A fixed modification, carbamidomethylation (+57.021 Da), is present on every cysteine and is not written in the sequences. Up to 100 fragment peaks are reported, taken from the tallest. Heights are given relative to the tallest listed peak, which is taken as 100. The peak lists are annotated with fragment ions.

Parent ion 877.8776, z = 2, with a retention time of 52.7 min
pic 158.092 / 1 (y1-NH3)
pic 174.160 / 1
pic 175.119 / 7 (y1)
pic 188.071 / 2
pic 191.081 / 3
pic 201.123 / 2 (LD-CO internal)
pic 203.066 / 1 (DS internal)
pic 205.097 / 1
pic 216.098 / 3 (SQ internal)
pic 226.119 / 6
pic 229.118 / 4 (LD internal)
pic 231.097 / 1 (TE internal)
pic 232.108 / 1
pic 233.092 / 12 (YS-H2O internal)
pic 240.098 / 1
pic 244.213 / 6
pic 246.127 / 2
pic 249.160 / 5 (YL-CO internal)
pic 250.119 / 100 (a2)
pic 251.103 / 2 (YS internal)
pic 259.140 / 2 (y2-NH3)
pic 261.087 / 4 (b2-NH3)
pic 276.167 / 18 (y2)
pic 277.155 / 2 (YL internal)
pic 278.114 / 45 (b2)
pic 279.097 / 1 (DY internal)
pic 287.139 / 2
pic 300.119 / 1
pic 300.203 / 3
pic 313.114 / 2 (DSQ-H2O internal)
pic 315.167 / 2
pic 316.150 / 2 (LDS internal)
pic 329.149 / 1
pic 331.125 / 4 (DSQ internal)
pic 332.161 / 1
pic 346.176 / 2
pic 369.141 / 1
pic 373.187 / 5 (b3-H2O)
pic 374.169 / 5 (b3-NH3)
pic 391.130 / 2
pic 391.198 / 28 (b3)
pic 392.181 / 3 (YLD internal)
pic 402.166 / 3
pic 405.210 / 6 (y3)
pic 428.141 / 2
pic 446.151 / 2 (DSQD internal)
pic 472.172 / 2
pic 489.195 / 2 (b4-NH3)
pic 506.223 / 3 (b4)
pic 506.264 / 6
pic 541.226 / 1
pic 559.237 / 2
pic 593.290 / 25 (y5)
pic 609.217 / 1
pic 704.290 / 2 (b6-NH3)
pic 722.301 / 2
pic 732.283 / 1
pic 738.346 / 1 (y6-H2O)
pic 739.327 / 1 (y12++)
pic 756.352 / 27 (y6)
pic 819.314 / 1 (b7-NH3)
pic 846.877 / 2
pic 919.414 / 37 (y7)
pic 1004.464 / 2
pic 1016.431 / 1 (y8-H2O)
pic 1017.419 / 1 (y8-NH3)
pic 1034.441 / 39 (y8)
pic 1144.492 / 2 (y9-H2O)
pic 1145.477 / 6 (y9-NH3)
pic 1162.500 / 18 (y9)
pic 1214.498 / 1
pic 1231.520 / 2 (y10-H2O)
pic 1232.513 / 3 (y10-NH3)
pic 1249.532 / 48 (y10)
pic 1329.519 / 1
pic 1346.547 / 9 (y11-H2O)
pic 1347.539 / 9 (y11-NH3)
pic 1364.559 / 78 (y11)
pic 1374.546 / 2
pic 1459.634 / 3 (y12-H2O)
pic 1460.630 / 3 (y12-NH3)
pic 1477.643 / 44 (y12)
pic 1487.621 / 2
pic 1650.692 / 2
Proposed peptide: NYLDSQDYYSTETR
P(correct): 99%
Modified residues: none; Monoisotopic mass: 1753.7431 Da; Explained intensity: 90%; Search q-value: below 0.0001; Protein's organism: Entamoeba histolytica; Precursor neutral mass: 1753.741 Da

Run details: Organism(s): Entamoeba histolytica HM-1:IMSS. The sample: strain: HM-1:IMSS; material: trophozoites; genotype: empty vector (pEhEx-HA mock); treatment: DSP crosslinking; medium: BIS medium; extract: anti-HA co-immunoprecipitation eluate. Enzyme: trypsin. Source instrument: Orbitrap Fusion Lumos.